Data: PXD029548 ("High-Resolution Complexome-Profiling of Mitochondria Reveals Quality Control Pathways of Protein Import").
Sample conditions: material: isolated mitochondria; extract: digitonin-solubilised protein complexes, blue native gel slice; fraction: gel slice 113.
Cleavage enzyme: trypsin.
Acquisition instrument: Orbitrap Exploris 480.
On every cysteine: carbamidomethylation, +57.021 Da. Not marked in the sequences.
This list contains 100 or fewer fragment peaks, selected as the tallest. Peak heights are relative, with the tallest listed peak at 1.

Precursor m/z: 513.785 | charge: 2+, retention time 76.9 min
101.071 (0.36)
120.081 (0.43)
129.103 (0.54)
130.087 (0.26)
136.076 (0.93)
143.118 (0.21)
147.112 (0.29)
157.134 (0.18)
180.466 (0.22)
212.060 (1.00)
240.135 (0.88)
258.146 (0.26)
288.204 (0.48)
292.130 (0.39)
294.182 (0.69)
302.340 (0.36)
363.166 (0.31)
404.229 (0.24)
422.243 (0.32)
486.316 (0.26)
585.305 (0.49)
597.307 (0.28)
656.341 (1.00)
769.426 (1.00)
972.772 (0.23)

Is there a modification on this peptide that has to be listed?
Modifications to report: none.

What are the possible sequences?
GSILAYQFK, probability 99%

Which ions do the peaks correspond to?
immonium Q: 101.071
immonium F: 120.081
y1-H2O+: 129.103
y1-NH3+: 130.087
immonium Y: 136.076
y1+: 147.112
b3-H2O+: 240.135
b3+: 258.146
internal YQ: 292.130
y2+: 294.182
internal AYQ: 363.166
y3-H2O+: 404.229
y3+: 422.243
y4+: 585.305
y5+: 656.341
y6+: 769.426

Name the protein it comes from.
Mitochondrial RNase P subunit (RPM2, A6ZLX6), residues 278 to 286.

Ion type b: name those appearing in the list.
b3.